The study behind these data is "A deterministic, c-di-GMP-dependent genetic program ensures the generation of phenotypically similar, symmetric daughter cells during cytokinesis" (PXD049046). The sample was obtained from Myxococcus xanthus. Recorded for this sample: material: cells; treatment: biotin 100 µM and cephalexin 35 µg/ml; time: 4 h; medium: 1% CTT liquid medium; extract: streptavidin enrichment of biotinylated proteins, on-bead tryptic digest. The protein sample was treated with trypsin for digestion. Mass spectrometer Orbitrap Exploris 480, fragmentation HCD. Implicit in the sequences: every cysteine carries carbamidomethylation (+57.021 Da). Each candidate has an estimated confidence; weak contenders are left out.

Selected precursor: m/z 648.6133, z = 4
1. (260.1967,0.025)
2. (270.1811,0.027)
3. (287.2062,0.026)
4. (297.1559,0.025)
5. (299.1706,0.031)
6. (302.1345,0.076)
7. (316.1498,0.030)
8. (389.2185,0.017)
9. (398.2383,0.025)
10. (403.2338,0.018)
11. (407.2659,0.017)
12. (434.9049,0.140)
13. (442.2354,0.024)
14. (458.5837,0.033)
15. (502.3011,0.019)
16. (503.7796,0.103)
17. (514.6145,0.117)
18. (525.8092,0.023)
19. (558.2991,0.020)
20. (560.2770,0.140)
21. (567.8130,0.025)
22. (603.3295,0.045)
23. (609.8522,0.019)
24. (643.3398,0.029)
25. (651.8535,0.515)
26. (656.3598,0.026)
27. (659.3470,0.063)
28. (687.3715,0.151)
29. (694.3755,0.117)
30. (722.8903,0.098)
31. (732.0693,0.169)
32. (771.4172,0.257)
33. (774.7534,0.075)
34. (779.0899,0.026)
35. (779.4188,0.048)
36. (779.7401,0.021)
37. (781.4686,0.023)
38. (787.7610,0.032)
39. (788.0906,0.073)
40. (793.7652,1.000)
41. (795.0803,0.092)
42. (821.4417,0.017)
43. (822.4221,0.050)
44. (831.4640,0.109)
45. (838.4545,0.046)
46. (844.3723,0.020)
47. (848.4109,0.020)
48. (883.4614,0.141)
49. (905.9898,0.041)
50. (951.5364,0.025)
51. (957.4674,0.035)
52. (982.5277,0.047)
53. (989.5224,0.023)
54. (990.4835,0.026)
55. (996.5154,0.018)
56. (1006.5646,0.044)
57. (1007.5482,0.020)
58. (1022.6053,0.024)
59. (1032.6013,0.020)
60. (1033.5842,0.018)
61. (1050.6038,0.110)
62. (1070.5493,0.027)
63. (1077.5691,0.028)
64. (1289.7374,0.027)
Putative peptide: VLGQLNRPATPAAPAQPAGPRPNAAR
ID confidence: secure
Runners-up: none found
Calculated mass: 2590.4204 Da | Error: +1.4 ppm | From protein: Dihydrolipoyllysine-residue succinyltransferase component of 2-oxoglutarate dehydrogenase complex (sucB, Q1CZK2) | Neutral mass: 2590.424 Da | Stretches of unproven order: P8-T10, P17-A18, P20-R26
Fragment annotation: b3 = 270.1811; int. PAQ = 297.1559; int. LGQ = 299.1706; b4 = 398.2383; y13(3+) = 434.9049; y14(3+) = 458.5837; y10(2+) = 503.7796; y16(3+) = 514.6145; b10(2+) = 525.8092; y11(2+) = 567.8130; y12(2+) = 603.3295; b12(2+) = 609.8522; y13-17(2+) = 643.3398; y13(2+) = 651.8535; y20(3+) = 656.3598; y14(2+) = 687.3715; y21(3+) = 694.3755; y15(2+) = 722.8903; y22(3+) = 732.0693; y16(2+) = 771.4172; y23(3+) = 774.7534; b7 = 781.4686; y24(3+) = 793.7652; y8-17 = 821.4417; y25(3+) = 831.4640; y8 = 838.4545; b19(2+) = 905.9898; y10-17 = 989.5224; y10 = 1006.5646; a10 = 1022.6053; b10-18 = 1032.6013; b10-17 = 1033.5842; b10 = 1050.6038; b13 = 1289.7374